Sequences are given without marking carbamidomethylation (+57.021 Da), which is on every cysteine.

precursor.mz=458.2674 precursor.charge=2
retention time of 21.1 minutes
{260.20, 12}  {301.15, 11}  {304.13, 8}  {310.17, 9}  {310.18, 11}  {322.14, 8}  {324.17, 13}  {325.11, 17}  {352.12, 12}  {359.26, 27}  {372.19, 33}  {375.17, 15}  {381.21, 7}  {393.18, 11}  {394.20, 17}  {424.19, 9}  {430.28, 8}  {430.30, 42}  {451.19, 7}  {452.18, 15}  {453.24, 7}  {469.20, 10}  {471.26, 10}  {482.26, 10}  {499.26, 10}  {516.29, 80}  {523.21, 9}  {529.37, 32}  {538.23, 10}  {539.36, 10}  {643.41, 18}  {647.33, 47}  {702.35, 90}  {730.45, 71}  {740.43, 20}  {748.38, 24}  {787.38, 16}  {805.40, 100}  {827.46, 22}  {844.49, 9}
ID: ANSNVAVLK
Reliability: secure, 99%
Close rivals: none
Modified residues: none; Backbone bonds with an ion: 7 of 8; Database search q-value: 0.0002; From protein: Diaminopimelate decarboxylase (lysA, A0A0H3C9G7); Species: Caulobacter vibrioides; Measured neutral mass: 914.520 Da; Residues the ladder does not order: L8-K9
Identified fragments:
y2: 260.20
internal-SNV: 301.15
y3: 359.26
internal-SNVA: 372.19
y4: 430.30
b5-NH3: 469.20
y5: 529.37
y6: 643.41
y7: 730.45
y8-NH3: 827.46
y8: 844.49

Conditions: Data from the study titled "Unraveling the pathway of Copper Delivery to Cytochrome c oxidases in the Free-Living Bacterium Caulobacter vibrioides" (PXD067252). Organism of origin: Caulobacter vibrioides NA1000. Sample conditions: strain: NA1000; material: whole cells. Proteins were proteolysed with trypsin. Instrument = timsTOF Pro.